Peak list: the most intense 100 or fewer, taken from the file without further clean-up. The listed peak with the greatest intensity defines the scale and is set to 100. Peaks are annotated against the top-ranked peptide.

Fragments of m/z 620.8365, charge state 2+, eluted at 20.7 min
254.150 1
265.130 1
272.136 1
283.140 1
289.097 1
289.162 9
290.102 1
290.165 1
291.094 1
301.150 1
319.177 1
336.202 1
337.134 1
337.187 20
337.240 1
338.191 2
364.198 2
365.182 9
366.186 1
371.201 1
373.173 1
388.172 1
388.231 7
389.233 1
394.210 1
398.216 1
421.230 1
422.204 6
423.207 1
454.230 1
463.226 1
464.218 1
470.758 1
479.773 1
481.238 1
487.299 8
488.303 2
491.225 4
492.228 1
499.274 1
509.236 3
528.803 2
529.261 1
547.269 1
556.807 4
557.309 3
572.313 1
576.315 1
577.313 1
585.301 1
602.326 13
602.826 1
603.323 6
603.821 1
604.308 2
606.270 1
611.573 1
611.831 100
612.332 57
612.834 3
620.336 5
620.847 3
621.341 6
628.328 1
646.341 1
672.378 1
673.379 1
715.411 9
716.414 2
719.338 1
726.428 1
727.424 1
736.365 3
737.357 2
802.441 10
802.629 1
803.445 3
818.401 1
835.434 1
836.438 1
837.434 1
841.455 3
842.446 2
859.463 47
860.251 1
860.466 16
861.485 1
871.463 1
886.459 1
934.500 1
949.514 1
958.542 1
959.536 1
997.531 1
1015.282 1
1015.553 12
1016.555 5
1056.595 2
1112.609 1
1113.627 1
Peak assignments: 254.15 -> int(PGV); 265.13 -> b3-18; 272.14 -> y3-17; 283.14 -> b3; 289.16 -> y3; 290.17 -> y3+i; 301.15 -> int(GVGS); 364.20 -> b4-18; 365.18 -> b4-17; 366.19 -> b4-17+i; 371.20 -> y4-17; 373.17 -> int(GSID); 388.23 -> y4; 389.23 -> y4+i; 421.23 -> y9-18^2; 422.20 -> b5-17; 423.21 -> b5-17+i; 479.77 -> y10^2; 487.30 -> y5; 488.30 -> y5+i; 499.27 -> y11-18^2; 509.24 -> b6-17; 556.81 -> y12^2; 557.31 -> y12^2+i; 585.30 -> y6-17; 602.33 -> y6; 611.83 -> parent-18^2; 612.33 -> parent-18^2+i; 612.83 -> parent-18^2+2i; 715.41 -> y7; 716.41 -> y7+i; 736.37 -> b8-18; 802.44 -> y8; 803.45 -> y8+i; 835.43 -> b9-18; 841.46 -> y9-18; 859.46 -> y9; 860.47 -> y9+i; 934.50 -> b10-18; 958.54 -> y10; 1015.55 -> y11; 1016.56 -> y11+i; 1112.61 -> y12
Likeliest peptide: QPGVGSIDVVGGR
Reliability: 99%
Competing matches: none close
PTMs: none
Chemical formula: C52H89N17O18
Precursor mass error: +1.0 ppm
Explained intensity: 81%
Bonds covered: 10 of 12
Protein: RND transporter, hydrophobe/amphiphile efflux-1 (HAE1) family (MXAN_2967, Q1D847)
Stretches of unproven order: G11-R13
Another precursor seems to contribute: GQPVTLVGDEVK/2 at m/z 621.34, with 547.27 -> y5; 646.34 -> y6; 959.54 -> y9; 1056.60 -> y10

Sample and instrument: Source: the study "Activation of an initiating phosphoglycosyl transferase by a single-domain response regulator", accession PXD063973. Origin (species): Myxococcus xanthus DK 1622. Conditions of this sample: strain: DK1622 background; material: cells. Digestion: trypsin. Spectra from Orbitrap Exploris 480, fragmentation method HCD.